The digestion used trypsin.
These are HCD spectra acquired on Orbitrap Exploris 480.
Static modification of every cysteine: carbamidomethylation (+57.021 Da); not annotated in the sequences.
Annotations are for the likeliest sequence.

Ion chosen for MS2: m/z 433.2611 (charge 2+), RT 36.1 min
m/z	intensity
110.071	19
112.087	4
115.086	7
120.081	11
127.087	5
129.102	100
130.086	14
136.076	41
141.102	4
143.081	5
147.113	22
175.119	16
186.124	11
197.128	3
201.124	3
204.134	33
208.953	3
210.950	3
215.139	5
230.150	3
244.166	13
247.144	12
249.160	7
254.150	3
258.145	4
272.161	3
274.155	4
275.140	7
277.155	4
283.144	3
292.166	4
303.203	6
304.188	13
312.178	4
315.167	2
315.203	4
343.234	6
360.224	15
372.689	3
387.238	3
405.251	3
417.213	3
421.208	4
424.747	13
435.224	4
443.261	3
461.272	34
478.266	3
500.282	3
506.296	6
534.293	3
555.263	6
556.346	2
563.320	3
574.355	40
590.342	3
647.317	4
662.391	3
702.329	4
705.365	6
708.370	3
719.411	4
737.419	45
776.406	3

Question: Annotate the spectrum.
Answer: 147.113 -> y1 +K; 204.134 -> y2 +G; 303.203 -> y3 +V; 360.224 -> y4 +G; 461.272 -> y5 +T; 574.355 -> y6 +I; 737.419 -> y7 +Y; 292.166 -> b2 +KY; 405.251 -> b3 +I; 506.296 -> b4 +T; 563.320 -> b5 +G; 662.391 -> b6 +V; 719.411 -> b7 +G; 129.102 -> y1-H2O; 130.086 -> y1-NH3; 186.124 -> y2-H2O; 443.261 -> y5-H2O; 556.346 -> y6-H2O; 274.155 -> b2-H2O; 275.140 -> b2-NH3; 387.238 -> b3-H2O; 424.747 -> prec-NH3(2+); 197.128 -> internal IT-H2O; 215.139 -> internal IT; 249.160 -> internal YI-CO; 254.150 -> internal ITG-H2O; 258.145 -> internal TGV; 272.161 -> internal ITG; 277.155 -> internal YI; 315.167 -> internal TGVG; 435.224 -> internal YITG; 136.076 -> Imm-Y

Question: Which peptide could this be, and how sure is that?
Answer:
#1 KYITGVGK [99%]

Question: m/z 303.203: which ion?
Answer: The ion at m/z 303.203 is y3, corresponding to the last 3 residues (VGK), charge 1+.

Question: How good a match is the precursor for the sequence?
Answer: The calculated m/z is 433.2607, so the error is +0.9 ppm.

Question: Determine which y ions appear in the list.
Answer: y1, y2, y3, y4, y5, y6 and y7.

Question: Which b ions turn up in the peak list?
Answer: b2, b3, b4, b5, b6 and b7.